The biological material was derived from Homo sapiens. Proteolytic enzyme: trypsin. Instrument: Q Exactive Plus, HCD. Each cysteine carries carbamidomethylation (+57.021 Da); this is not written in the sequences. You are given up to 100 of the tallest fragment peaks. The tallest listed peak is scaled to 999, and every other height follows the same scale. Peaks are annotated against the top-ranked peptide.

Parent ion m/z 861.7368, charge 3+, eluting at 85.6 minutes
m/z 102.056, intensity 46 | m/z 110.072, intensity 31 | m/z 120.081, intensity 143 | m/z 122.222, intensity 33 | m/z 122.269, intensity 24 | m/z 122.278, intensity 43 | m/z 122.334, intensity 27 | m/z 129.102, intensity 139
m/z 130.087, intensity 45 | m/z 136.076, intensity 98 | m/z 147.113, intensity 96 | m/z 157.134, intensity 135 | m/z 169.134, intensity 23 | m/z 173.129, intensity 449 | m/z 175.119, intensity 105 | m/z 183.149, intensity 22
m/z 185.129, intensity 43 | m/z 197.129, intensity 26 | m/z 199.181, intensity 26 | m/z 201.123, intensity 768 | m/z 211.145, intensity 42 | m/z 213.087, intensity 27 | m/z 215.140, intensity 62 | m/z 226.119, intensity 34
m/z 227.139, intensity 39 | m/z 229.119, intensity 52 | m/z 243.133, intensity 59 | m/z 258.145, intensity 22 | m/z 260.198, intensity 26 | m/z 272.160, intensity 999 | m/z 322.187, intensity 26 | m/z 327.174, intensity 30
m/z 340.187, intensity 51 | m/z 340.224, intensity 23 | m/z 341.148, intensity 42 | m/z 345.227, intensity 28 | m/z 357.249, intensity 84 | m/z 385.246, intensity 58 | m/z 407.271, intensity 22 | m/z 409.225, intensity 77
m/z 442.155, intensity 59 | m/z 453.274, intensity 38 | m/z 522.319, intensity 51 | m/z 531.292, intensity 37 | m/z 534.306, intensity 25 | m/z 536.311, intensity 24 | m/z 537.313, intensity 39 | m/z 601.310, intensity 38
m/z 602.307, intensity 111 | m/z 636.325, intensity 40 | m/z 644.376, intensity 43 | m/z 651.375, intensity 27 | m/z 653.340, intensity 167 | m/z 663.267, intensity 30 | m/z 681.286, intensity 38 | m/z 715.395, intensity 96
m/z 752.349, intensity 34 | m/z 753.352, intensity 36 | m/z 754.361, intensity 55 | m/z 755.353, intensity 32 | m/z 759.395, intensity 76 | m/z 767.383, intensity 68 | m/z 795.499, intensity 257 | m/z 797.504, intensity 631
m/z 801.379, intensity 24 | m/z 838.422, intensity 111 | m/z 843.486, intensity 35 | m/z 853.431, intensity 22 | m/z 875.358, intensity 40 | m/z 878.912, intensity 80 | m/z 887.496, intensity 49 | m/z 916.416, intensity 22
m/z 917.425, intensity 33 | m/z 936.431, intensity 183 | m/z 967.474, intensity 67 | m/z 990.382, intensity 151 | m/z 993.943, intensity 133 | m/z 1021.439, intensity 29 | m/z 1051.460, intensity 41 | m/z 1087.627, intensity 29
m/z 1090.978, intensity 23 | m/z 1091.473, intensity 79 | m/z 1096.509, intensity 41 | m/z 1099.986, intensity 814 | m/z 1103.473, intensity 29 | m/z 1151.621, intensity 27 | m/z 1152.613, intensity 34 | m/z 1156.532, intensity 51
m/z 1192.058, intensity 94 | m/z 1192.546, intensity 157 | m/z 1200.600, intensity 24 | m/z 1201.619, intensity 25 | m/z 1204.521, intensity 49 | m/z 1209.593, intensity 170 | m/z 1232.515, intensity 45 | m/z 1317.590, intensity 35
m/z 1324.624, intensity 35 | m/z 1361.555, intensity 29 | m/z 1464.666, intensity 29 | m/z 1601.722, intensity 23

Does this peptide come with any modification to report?
No, none.

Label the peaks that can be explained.
175.12 y1+, 322.19 y2+, 409.23 y3+, 653.34 y5+, 327.17 y5++, 767.38 y6+, 838.42 y7+, 967.47 y8+, 1096.51 y9+, 1209.59 y10+, 1324.62 y11+, 878.91 y14++, 936.43 y15++, 993.94 y16++, 1051.46 y17++, 1099.99 y18++, 1156.53 y19++, 1192.06 y20++, 201.12 b2+, 272.16 b3+, 385.25 b4+, 1090.98 y18-H2O++, 1091.47 y18-NH3++, 173.13 a2+, 357.25 a4+, 157.13 internal-LA-CO, 183.15 internal-IP-CO, 185.13 internal-LA, 211.15 internal-IP, 213.09 internal-PD, 215.14 internal-LE-CO, 229.12 internal-DL, 243.13 internal-LE, 102.06 immonium E, 120.08 immonium F

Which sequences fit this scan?
SLAIPDDDRFEDLEEANPFSFR
P(correct): 0.99